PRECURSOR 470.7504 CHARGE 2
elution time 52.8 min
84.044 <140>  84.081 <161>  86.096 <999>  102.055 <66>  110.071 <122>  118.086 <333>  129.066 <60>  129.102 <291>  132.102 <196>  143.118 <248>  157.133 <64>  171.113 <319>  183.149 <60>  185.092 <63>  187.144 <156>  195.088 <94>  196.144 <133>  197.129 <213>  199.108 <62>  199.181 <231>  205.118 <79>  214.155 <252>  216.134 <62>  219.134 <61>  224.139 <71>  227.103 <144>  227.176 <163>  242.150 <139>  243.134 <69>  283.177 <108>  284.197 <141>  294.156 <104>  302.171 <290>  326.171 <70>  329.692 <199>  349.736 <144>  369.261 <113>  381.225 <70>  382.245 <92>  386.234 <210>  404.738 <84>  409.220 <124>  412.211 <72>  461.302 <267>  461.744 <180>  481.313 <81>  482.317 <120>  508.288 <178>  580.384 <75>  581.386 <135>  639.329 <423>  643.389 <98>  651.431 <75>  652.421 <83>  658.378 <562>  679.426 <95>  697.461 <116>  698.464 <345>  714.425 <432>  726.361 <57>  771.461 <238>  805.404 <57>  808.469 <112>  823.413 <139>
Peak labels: 86.10 -> L/I immonium | 639.33 -> b6 | 118.09 -> y1 | 302.17 -> y3 | 197.13 -> b2-H2O | 461.74 -> precursor-H2O^2 | 508.29 -> b5 | 187.14 -> a2 | 823.41 -> b8 | 409.22 -> b4 | 110.07 -> H immonium | 294.16 -> int(GHV) | 205.12 -> y2 | 412.21 -> b8^2 | 381.23 -> a4 | 326.17 -> y6-H2O^2 | 805.40 -> b8-H2O | 726.36 -> y7
Candidate sequences:
  TLGHVMPSV	0.99
Modified residues: none
Molecular formula: C41H69N11O12S
Calculated mass: 939.4848 Da
Precursor mass error: +1.6 ppm
Intensity explained: 34%
Cleavages seen: 6 of 8
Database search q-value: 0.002
From protein: Zinc fingers and homeoboxes protein 2 (ZHX2, Q9Y6X8)
Protein's organism: Homo sapiens
Precursor neutral mass: 939.486 Da
Residues whose order the peaks leave open: T1-L2, G3-H4

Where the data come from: The biological source of the sample is Homo sapiens. Recorded for this sample: run type: fraction series; strain: SK-N-MC expressing HLA-A*02:01; material: cells; health: Ewing sarcoma; treatment: interferon gamma; dose: 100 IU/mL; time: 24 h; extract: HLA class I peptides (bb7.2 immunoprecipitation); fraction: 8. The spectra come from peptides that were not subjected to protease digestion. Run on Orbitrap Fusion, fragmented with HCD.